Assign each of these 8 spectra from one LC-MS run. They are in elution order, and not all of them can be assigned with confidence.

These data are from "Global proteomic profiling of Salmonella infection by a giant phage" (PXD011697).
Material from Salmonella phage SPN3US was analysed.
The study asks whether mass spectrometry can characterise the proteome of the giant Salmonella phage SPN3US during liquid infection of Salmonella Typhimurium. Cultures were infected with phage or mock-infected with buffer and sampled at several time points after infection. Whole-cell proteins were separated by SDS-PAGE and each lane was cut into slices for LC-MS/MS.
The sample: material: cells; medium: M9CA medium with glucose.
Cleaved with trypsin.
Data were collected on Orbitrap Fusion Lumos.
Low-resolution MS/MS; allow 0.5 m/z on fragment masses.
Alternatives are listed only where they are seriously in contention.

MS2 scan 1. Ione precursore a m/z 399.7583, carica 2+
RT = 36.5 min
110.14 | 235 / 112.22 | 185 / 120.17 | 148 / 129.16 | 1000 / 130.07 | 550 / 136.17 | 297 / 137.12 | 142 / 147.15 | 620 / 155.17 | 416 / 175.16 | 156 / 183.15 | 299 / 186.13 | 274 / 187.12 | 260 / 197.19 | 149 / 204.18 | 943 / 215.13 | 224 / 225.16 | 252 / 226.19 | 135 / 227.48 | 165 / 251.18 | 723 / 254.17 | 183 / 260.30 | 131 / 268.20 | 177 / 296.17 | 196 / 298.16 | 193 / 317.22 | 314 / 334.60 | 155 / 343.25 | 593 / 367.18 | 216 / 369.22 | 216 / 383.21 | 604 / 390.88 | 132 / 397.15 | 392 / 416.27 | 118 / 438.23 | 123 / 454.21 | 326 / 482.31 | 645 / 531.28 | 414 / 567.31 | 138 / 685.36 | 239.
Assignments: no assignments
Likeliest peptide: no confident match

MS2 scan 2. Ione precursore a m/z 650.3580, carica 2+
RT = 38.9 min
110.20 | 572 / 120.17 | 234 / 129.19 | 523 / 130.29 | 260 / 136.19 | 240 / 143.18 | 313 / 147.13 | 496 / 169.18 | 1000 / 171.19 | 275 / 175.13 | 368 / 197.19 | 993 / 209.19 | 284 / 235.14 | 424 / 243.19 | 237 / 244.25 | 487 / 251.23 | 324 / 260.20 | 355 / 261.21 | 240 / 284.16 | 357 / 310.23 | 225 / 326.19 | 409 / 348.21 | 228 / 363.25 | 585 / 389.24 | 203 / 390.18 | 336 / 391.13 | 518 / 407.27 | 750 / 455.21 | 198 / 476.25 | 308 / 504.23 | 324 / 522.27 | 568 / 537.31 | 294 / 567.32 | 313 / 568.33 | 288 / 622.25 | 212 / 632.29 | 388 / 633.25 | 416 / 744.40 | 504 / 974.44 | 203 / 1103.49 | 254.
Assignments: y1 +K 147.13; y2 +H 284.16; y6 744.40; y8 +ET 974.44; y9 +E 1103.49; b2 +[+26.0157]-VA 197.19; b3 +E 326.19; b4 +E 455.21; y1-H2O 129.19; a2 169.18; imm. H 110.20
Likeliest peptide: [+26.0157]-VAEETPHLIHK (0.85)
Share of listed intensity explained: 36% | Bond coverage: 6 of 10

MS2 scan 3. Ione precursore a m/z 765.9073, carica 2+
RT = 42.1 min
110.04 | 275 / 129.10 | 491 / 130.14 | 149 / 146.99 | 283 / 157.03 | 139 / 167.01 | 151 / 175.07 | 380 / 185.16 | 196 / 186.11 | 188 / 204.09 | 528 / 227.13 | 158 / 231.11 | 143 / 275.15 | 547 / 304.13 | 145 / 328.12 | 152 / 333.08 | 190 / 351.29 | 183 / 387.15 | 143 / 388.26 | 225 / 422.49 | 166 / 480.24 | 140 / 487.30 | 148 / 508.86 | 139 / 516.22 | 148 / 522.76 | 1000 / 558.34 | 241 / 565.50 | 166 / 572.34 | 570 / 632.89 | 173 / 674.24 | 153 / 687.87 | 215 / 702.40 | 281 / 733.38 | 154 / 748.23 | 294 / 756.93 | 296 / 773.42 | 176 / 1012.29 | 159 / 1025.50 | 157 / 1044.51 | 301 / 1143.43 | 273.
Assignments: y1 +K 146.99; y2 +G 204.09; y3 +A 275.15; y4 +I 388.26; y5 +V 487.30; y13²⁺ 687.87; b2 +GV 157.03; b3 +H[+57.0215] 351.29; b4 +E 480.24; b6 +GH 674.24; b7 +V 773.42; b7²⁺ 387.15; b10 +AAE 1044.51; b10²⁺ 522.76; b11 +V 1143.43; b11²⁺ 572.34; b3-H2O 333.08; a2 129.10; p-H2O²⁺ 756.93; imm. H 110.04
Likeliest peptide: GVH[+57.0215]EGHVAAEVIAGK (0.75)

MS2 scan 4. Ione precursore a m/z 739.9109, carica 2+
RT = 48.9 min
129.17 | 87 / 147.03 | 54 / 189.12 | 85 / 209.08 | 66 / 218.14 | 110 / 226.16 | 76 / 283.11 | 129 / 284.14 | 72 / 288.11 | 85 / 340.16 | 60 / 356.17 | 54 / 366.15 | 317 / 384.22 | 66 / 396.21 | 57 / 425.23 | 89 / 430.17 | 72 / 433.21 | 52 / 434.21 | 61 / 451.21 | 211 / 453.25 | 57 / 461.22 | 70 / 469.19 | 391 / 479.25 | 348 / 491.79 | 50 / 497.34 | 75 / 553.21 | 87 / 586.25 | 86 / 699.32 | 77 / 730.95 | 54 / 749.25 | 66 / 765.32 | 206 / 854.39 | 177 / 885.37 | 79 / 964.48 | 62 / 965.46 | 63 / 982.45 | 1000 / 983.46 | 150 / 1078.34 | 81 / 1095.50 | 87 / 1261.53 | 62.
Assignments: y1 +K 147.03; y2 +A 218.14; y4 +PD 430.17; y5 +R 586.25; y6 +L 699.32; y7 +W 885.37; y8 +P 982.45; y8²⁺ 491.79; y9 +L 1095.50; b2 +KN[-17.0265] 226.16; b3 +G 283.11; b4 +T 384.22; b5 +L 497.34; b11 1261.53; y1-H2O 129.17; y7-H2O²⁺ 434.21; y8-H2O 964.48; y8-NH3 965.46; b2-NH3 209.08; b4-H2O 366.15; b5-H2O 479.25; a4 356.17; a5 469.19; p-H2O²⁺ 730.95; y8 isotope 983.46
Likeliest peptide: KN[-17.0265]GTLPWLRPDAK (0.65)

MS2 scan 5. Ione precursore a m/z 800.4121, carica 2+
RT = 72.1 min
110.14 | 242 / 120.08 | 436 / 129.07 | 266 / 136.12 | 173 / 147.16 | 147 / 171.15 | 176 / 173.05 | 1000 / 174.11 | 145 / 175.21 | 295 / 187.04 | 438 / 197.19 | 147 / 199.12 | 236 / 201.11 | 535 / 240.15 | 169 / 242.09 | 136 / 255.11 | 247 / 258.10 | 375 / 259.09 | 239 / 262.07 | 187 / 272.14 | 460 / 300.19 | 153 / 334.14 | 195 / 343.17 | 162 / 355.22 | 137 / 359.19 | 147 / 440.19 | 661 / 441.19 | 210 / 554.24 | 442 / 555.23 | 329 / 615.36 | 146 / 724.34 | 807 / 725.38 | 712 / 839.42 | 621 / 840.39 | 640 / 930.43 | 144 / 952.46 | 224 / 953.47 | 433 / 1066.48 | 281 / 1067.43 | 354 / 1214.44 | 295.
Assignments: y1 +R 175.21; y2 +P 272.14; y3 +A 343.17; y4 +P 440.19; y7 +GIN[+0.9840] 725.38; y8 +D 840.39; y9 +L 953.47; y10 +N 1067.43; y11 +F 1214.44; b2 +SL 201.11; b3 +G 258.10; y2-NH3 255.11; b3-H2O 240.15; a2 173.05; imm. F 120.08; y4 isotope 441.19
Likeliest peptide: SLGQFNLDGIN[+0.9840]PAPR (0.45); or SLGQFN[+0.9840]LDGINPAPR (0.45)
Too few site-determining ions to place the modification firmly.

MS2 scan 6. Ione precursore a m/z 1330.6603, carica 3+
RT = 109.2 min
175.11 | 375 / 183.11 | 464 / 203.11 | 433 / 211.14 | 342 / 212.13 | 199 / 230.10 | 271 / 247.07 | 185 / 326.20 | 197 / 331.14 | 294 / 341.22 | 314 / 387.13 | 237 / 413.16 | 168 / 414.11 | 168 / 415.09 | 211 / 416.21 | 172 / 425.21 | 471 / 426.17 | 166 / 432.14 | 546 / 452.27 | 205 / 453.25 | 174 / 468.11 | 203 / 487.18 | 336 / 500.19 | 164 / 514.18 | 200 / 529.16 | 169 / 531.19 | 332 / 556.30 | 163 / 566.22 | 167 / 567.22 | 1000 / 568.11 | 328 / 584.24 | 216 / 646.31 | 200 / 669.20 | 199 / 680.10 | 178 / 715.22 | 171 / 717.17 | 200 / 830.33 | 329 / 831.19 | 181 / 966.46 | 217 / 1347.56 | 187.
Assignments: y3 +GHK 341.22; y5 +PE 567.22; y9 966.46; y12 +PHF 1347.56; b2 +TT 203.11; b4 +ND 432.14; b7²⁺ +MPI 387.13; y4-H2O 452.27; b4-NH3 415.09; a2 175.11; y5 isotope 568.11
Likeliest peptide: TTNDMPIVDPNGFDALDLFPLQINPHFTNALPEGHK at M+1 (0.55)

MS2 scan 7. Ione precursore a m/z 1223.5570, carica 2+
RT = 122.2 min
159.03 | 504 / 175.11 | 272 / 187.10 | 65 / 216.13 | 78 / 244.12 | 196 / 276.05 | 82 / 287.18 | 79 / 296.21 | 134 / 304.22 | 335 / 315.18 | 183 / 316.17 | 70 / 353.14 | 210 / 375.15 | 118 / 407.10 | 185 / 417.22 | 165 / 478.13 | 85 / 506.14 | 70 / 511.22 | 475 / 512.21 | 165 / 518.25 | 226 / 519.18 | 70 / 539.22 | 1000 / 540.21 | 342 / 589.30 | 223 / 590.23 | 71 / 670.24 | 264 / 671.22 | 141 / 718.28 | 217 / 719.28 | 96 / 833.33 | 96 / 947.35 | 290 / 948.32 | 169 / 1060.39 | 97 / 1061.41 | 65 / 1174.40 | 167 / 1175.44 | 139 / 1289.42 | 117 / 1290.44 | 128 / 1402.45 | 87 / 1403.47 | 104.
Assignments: y1 +R 175.11; y2 +E 304.22; y3 +I 417.22; y4 +T 518.25; y5 +A 589.30; y6 +E 718.28; y7 +D 833.33; y8 +N 947.35; y9 +I 1060.39; y10 +N 1174.40; y11 +D 1289.42; b3 +[-18.0106]-ELA 296.21; b4 +G 353.14; b5 +W 539.22; b6 +M 670.24; y2-NH3 287.18; a5 511.22; imm. W 159.03; y4 isotope 519.18; b5 isotope 540.21; y5 isotope 590.23; b6 isotope 671.22; y6 isotope 719.28; y8 isotope 948.32; y9 isotope 1061.41; y10 isotope 1175.44
Likeliest peptide: [-18.0106]-ELAGWMC[+57.0215]DVLDNINDEATIER (0.75)

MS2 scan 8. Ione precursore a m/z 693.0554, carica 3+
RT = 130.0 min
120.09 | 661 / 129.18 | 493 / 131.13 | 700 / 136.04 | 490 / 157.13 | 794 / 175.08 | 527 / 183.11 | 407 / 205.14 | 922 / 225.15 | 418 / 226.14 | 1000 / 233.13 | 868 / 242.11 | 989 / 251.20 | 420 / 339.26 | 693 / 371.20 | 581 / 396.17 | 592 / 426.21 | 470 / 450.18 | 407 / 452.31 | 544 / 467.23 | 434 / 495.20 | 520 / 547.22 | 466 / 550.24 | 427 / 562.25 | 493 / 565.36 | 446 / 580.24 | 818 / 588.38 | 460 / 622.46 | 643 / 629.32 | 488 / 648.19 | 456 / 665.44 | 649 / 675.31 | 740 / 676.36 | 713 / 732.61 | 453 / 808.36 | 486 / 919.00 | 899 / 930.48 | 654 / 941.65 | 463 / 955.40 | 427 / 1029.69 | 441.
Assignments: y1 +R 175.08; y3 +PV 371.20; y7 930.48; y8 +V 1029.69; y12²⁺ 732.61; y16²⁺ 919.00; b2 +LQ 242.11; y1-H2O 157.13
Likeliest peptide: LQSGIDAILHVLDW[+31.9898]IPVR (0.35)